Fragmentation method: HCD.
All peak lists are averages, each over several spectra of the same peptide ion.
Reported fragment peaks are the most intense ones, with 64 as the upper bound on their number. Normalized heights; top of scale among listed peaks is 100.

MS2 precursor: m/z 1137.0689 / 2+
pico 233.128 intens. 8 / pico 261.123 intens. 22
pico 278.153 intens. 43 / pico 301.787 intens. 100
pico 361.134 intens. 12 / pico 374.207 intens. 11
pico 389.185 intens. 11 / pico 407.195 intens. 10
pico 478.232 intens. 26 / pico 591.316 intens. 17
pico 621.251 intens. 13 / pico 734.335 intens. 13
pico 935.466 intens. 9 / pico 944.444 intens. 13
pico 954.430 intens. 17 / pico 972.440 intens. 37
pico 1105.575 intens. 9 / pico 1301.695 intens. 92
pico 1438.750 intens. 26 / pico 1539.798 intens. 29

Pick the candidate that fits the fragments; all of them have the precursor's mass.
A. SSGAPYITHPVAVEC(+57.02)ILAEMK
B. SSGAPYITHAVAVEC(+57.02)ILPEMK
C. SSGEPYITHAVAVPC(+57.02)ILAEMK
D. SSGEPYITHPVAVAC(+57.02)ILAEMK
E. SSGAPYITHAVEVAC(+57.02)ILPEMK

D
The b and y ions that match come to 4 for A, 2 for B, 11 for C, 13 for D and 2 for E.

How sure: 99%
Interpreted peaks: 278.153 y2 +MK, 407.195 y3 +E, 478.232 y4 +A, 591.316 y5 +L, 935.466 y8 +AC(+57.02)I, 1105.575 y10 +AV, 1301.695 y12 +PV, 1438.750 y13 +H, 1539.798 y14 +T, 361.134 b4, 621.251 b6 +PY, 734.335 b7 +I, 972.440 b9 +TH, 261.123 y2-NH3, 389.185 y3-H2O, 954.430 b9-H2O, 944.444 a9, 374.207 internal-PYI